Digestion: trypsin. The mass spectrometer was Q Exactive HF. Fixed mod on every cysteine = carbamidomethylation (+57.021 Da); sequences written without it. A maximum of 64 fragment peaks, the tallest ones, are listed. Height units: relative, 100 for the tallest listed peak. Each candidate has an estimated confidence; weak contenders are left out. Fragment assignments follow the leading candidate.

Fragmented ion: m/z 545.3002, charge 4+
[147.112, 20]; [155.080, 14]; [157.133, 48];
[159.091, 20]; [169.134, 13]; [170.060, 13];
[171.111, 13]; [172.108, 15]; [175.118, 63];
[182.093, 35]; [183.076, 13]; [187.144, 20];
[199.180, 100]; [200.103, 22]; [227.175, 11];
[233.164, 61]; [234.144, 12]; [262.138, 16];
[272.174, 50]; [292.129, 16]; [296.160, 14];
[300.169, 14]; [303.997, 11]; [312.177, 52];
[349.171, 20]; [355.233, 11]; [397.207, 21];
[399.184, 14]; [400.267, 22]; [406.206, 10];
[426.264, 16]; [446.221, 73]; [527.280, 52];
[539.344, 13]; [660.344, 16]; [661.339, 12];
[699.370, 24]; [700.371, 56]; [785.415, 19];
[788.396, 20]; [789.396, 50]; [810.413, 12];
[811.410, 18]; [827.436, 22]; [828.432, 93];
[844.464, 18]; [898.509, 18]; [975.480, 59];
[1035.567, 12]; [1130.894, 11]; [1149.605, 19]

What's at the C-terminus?
Lysine, i.e. K.

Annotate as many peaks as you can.
147.112 y1, 400.267 y3, 785.415 y6, 898.509 y7, 300.169 y7+++, 1035.567 y8, 1149.605 y9, 227.175 b2, 355.233 b3, 426.264 b4, 811.410 y13-H2O++, 199.180 a2

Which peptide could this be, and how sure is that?
LLQALAQYQNHLQEQPRK [99%]

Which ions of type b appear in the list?
b2, b3 and b4.